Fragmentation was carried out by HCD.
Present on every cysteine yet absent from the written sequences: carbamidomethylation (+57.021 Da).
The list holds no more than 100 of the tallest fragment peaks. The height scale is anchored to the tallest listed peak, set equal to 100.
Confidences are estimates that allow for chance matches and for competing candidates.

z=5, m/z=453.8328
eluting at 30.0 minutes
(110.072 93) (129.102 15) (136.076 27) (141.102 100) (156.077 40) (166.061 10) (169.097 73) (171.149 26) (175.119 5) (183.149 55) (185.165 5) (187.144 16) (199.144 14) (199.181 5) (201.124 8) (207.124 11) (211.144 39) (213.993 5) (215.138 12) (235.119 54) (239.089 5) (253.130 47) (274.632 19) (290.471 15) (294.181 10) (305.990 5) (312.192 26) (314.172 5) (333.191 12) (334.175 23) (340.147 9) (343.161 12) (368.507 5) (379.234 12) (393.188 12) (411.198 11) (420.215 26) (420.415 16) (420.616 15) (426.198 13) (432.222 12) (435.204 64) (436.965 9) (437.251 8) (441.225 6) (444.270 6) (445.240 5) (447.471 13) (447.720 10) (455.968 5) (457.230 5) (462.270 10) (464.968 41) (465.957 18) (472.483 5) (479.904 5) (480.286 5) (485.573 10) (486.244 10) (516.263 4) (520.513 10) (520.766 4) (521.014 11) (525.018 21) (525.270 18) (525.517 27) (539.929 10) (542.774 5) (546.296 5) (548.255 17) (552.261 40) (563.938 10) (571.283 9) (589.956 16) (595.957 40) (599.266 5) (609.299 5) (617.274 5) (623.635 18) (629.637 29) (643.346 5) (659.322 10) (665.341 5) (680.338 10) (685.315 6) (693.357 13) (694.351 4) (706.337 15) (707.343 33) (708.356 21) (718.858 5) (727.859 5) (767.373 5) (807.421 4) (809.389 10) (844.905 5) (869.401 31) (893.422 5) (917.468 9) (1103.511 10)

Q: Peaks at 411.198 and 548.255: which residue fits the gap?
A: The residue matching the gap of 137.057 is histidine (H), residue mass 137.059.

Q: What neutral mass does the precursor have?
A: Subtract 1.00728 from the m/z and multiply the result by 5: 2264.128 Da.

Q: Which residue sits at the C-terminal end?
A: H = histidine.

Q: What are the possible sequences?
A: PAPLTPAYHTLPHPSHHGTPH
Probability: 0.99

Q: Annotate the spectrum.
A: 110.072 = imm. H; 136.076 = imm. Y; 141.102 = a2; 156.077 = y1; 169.097 = b2; 183.149 = internal-PL-CO; 187.144 = internal-LT-CO; 211.144 = internal-PL; 215.138 = internal-LT; 235.119 = y2-H2O; 253.130 = y2; 274.632 = y5^2+; 290.471 = y8^3+; 294.181 = internal-PLT-H2O; 312.192 = internal-PLT; 343.161 = y6^2+; 368.507 = y10^3+; 379.234 = b4; 393.188 = y4-H2O; 411.198 = y4; 420.215 = y19^5+; 420.415 = y19^5+ M+1; 420.616 = y19^5+ M+2; 426.198 = y8-H2O^2+; 435.204 = y8^2+; 462.270 = b5-H2O; 480.286 = b5; 485.573 = y13^3+; 516.263 = b10-H2O^2+; 525.270 = b10^2+; 539.929 = y14^3+; 548.255 = y5; 552.261 = y10^2+; 595.957 = y16^3+; 629.637 = y17^3+; 643.346 = internal-PLTPAY; 659.322 = y12^2+; 685.315 = y6; 718.858 = y13-H2O^2+; 727.859 = y13^2+; 809.389 = y14^2+; 844.905 = y15^2+; 869.401 = y8; 893.422 = y16^2+; 1103.511 = y10